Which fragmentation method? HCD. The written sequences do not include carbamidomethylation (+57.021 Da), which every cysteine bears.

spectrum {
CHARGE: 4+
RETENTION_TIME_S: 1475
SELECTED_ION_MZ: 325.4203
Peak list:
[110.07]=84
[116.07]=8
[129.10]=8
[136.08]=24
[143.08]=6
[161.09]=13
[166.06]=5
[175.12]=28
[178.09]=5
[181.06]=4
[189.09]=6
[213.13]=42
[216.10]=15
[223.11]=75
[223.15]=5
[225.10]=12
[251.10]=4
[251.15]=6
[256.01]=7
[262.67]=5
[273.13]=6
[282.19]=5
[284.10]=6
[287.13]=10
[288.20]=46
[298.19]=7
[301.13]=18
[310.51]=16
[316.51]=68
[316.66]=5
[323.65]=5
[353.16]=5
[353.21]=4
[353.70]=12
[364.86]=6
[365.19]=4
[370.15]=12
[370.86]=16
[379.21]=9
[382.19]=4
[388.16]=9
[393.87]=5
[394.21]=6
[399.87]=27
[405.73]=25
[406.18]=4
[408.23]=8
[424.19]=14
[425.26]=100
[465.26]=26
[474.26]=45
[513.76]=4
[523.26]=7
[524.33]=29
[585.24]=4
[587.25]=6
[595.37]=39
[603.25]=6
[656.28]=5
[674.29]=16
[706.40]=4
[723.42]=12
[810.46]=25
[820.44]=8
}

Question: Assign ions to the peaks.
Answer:
110.07	imm(H)
136.08	imm(Y)
161.09	a2+
175.12	y1+
189.09	b2+
213.13	y3++
216.10	int SQ
223.11	int SY-CO
223.15	int HI-CO
225.10	int HS
251.10	int SY
251.15	int HI
262.67	y4++
273.13	int YH-CO
287.13	int SQA
288.20	y2+
298.19	y5++
301.13	int YH
316.51	y8+++
353.16	int HSQ
353.70	y6-NH3++
370.15	int SYH-H2O
370.86	y9+++
388.16	int SYH
399.87	y10+++
405.73	y7++
408.23	y3-NH3+
424.19	int HSQA
425.26	y3+
465.26	y8-H2O++
474.26	y8++
524.33	y4+
595.37	y5+
706.40	y6-NH3+
723.42	y6+
810.46	y7+

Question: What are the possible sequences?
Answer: TSYHSQAVHIR (prob. 99%)